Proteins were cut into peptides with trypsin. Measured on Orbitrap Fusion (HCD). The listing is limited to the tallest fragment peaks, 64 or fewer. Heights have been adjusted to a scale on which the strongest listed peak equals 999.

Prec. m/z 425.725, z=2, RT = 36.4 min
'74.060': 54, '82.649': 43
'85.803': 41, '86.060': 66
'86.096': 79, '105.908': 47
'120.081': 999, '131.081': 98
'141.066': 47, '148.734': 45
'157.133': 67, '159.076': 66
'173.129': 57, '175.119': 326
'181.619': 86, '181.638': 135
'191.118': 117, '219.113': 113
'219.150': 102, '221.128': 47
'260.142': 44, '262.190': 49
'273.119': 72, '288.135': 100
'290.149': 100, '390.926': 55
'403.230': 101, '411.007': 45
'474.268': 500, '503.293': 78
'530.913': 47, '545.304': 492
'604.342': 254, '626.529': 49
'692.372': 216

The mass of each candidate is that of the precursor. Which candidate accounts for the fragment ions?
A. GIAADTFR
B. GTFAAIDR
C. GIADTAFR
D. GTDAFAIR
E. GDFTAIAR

Pick B, GTFAAIDR. b and y ions matched: 1 for A, 7 for B, 1 for C, 3 for D and 1 for E.

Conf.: 99%
Assigned peaks: 74.06 is Imm-T | 86.10 is Imm-L/I | 120.08 is Imm-F | 131.08 is a2 | 141.07 is b2-H2O | 159.08 is b2 | 175.12 is y1 | 191.12 is internal-FA-CO | 219.11 is internal-FA | 273.12 is y2-NH3 | 288.14 is b3-H2O | 290.15 is y2 | 403.23 is y3 | 474.27 is y4 | 545.30 is y5 | 692.37 is y6